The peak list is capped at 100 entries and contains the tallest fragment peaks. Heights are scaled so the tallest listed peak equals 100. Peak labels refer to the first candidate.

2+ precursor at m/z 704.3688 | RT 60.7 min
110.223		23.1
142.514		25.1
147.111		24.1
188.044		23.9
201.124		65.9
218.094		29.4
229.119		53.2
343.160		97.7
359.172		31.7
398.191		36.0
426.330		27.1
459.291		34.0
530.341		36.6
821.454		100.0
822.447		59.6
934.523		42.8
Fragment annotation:
  821.454 y8
  343.160 b3
  201.124 a2
  229.119 b2
  934.523 y9
  459.291 y5
  359.172 internal-NMI
  147.111 y1
Best match: VENMIYQAGGVVK (almost certain)
Molecular formula: C62H102N16O19S
Precursor error: +0.2 ppm
Cleavages seen: 6 of 12
Residues the ladder does not order: V1-E2, Y6-A8, G9-V12

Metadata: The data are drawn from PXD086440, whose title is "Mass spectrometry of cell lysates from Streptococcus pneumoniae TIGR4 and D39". Species in the dataset: Streptococcus pneumoniae TIGR4 and Streptococcus pneumoniae D39. Proteolysis: trypsin. Acquired on Q Exactive HF.